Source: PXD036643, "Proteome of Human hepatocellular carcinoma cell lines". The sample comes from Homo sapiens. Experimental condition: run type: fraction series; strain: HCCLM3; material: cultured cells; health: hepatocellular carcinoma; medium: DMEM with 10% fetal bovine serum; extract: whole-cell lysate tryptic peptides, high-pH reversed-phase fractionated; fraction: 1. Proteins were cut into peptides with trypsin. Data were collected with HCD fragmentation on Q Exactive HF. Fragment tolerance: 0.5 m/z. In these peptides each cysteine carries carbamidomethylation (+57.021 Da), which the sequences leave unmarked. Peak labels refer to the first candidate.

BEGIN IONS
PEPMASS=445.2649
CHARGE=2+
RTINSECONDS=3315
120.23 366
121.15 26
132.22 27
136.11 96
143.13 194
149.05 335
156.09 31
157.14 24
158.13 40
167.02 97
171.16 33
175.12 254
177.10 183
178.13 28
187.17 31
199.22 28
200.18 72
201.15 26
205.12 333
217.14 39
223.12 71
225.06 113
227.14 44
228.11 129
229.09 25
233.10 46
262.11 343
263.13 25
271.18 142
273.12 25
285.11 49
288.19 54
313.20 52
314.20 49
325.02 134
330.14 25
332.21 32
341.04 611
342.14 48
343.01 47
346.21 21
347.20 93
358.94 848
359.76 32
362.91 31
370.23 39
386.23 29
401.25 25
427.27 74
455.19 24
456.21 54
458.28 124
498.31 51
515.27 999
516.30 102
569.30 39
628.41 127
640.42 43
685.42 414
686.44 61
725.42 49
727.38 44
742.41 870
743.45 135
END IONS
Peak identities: y1-NH3 = 158.13; y1 = 175.12; a2 = 177.10; b2-H2O = 187.17; b2 = 205.12; b3 = 262.11; y2-NH3 = 271.18; y2 = 288.19; a4 = 347.20; y3 = 401.25; y4 = 458.28; y5-NH3 = 498.31; y5 = 515.27; y5 isotope = 516.30; y6 = 628.41; y7 = 685.42; y7 isotope = 686.44; y8-NH3 = 725.42; y8 = 742.41; y8 isotope = 743.45
Ranking:
#1 FGGIGGILR, high
Elemental formula: C41H68N12O10; Calculated monoisotopic mass: 888.5181 Da; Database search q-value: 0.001; Species: Homo sapiens; Cleavage: one end was not made by the enzyme